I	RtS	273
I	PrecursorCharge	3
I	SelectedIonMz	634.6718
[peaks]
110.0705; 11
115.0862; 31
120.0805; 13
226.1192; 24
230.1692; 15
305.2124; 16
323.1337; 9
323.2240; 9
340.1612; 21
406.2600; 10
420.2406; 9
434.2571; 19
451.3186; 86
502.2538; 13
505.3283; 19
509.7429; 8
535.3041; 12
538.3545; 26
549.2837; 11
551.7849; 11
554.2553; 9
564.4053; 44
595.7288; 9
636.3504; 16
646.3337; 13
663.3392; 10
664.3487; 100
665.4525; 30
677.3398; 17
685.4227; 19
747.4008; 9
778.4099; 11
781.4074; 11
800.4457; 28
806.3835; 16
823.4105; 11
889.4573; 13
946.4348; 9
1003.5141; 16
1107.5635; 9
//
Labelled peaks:
664.3487  b3
451.3186  y1
800.4457  y4
538.3545  y2
226.1192  internal PQ
340.1612  internal PQN
685.4227  y3
434.2571  b1
305.2124  cleaved tag
1003.5141  b6
636.3504  a3
889.4573  b5
646.3337  b3-H2O
120.0805  imm. F
535.3041  b2
406.2600  a1
554.2553  internal PQNVD
Sequence: (+304.21)-ETEPQNVDFSK(+304.21), probability 99%
PTMs: a TMTpro tag on the N-terminus and a TMTpro tag on K11
Monoisotopic mass: 1901.0028 Da
Precursor error: -4.8 ppm
Cleavages seen: 9 of 10
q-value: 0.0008
Protein: Pleckstrin homology domain-containing family A member 5 (PLEKHA5, Q9HAU0)
Location: 984-994
Taxon: Homo sapiens

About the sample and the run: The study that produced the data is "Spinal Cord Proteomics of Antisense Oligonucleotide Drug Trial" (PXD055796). Organism: Homo sapiens. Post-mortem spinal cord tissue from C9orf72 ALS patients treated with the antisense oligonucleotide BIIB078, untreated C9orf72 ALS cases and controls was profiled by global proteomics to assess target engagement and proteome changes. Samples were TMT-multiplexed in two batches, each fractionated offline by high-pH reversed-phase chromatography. Experimental condition: run type: fraction series; material: spinal cord tissue; extract: high-pH reversed-phase peptide fraction; fraction: 55. Proteins were proteolysed with trypsin. Fragmentation: HCD; instrument: Orbitrap Astral.